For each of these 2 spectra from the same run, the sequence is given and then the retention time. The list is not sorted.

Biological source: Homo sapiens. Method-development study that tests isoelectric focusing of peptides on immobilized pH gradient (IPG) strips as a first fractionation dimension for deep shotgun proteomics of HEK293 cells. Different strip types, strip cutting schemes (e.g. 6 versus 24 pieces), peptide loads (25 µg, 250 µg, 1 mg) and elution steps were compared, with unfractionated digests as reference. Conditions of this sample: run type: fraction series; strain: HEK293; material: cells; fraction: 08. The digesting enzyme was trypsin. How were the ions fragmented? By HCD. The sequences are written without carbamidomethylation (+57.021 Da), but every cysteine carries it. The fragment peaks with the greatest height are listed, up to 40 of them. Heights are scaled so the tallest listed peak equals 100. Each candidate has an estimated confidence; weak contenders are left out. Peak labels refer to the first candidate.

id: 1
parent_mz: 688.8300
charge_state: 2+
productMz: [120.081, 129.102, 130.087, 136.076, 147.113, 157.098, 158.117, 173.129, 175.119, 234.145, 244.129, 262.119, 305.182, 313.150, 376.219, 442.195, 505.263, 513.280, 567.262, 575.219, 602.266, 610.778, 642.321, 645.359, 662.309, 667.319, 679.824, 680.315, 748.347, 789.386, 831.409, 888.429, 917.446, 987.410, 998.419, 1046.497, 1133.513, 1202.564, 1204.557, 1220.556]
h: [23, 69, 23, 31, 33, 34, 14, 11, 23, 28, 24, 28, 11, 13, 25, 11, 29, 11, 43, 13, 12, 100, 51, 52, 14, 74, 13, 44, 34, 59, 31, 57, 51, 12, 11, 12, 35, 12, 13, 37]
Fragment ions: 120.081 imm F, 129.102 a1, 130.087 y1-NH3, 147.113 y1, 157.098 b1, 234.145 y2, 244.129 b2, 305.182 y3, 313.150 b3-H2O, 376.219 y4, 442.195 b4-H2O, 505.263 y5, 567.262 y10++, 602.266 y11-NH3++, 610.778 y11++, 642.321 y6, 679.824 precursor-H2O++, 680.315 precursor-NH3++, 789.386 y7, 917.446 y8, 1046.497 y9, 1133.513 y10, 1220.556 y11
Best hit: (carb)-LSSEQFHEAASK - 99%
tR = 16.2 min

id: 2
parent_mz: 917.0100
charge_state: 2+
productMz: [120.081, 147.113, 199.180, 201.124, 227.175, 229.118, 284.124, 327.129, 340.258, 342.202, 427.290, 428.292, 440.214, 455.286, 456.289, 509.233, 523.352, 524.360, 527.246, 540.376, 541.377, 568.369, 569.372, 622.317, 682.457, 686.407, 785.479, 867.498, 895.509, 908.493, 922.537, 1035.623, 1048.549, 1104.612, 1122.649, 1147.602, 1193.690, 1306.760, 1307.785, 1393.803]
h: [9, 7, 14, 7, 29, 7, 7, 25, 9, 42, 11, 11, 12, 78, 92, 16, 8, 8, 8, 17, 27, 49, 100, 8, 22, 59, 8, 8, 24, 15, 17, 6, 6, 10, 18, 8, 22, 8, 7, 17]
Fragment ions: 147.113 y1, 327.129 b3, 440.214 b4, 509.233 b5-H2O, 527.246 b5, 622.317 b6-H2O, 686.407 y6, 785.479 y7, 908.493 precursor-NH3++, 922.537 y8, 1035.623 y9, 1048.549 b10, 1122.649 y10, 1147.602 b11, 1193.690 y11, 1306.760 y12, 1393.803 y13
Best hit: (carb)-GPELSLASIHVPLESIK - 99%
tR = 31.2 min